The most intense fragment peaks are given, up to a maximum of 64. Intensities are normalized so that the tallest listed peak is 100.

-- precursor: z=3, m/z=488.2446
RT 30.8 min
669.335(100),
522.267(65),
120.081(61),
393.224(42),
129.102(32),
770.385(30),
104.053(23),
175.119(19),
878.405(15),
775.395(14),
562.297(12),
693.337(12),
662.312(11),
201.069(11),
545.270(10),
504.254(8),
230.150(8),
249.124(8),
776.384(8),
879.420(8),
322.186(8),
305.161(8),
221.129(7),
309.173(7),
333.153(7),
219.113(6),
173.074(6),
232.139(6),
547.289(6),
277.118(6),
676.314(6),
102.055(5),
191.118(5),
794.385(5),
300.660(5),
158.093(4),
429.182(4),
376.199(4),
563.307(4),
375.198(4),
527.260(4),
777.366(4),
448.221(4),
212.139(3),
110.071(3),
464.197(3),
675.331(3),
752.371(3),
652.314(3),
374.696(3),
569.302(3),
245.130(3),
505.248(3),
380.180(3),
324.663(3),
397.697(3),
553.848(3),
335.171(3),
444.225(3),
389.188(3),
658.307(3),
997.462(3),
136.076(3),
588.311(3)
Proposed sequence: TKFANMTFEAFR
Assignment confidence: 95%
Other contenders: KTFANMTFEAFR, 5%
Two adjacent residues could be the other way round.
Chemical formula: C67H99N17O18S | Calculated monoisotopic mass: 1461.7075 Da | Explained intensity: 73% | Bond coverage: 8 of 11 | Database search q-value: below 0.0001 | Protein match: Uncharacterized protein (Amuc_1704, B2UMG6) | Position in protein: 242-253 | Species: Akkermansia muciniphila
Fragment annotation (first sequence): 102.055 -> immonium E; 104.053 -> immonium M; 120.081 -> immonium F; 158.093 -> y1-NH3; 175.119 -> y1; 191.118 -> internal FA-CO; 212.139 -> b2-H2O; 219.113 -> internal FA; 221.129 -> internal TF-CO; 230.150 -> b2; 249.124 -> internal TF; 277.118 -> internal FE; 305.161 -> y2-NH3; 322.186 -> y2; 333.153 -> internal FAN; 335.171 -> y5++; 376.199 -> y3-NH3; 389.188 -> b7-NH3++; 393.224 -> y3; 397.697 -> b7++; 464.197 -> internal FANM; 504.254 -> y4-H2O; 522.267 -> y4; 545.270 -> b5-NH3; 562.297 -> b5; 652.314 -> y5-NH3; 669.335 -> y5; 675.331 -> b6-H2O; 676.314 -> b6-NH3; 693.337 -> b6; 752.371 -> y6-H2O; 770.385 -> y6; 777.366 -> b7-NH3; 794.385 -> b7; 997.462 -> y8-H2O

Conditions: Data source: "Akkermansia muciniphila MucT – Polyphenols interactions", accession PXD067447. The analysed material came from Akkermansia muciniphila ATCC BAA-835. Recorded for this sample: strain: MucT (ATCC BAA-835); material: cells; medium: basal medium; treatment: vehicle control; time: 21 h. Proteolytic enzyme: trypsin. Acquired on Orbitrap Exploris 480 with HCD.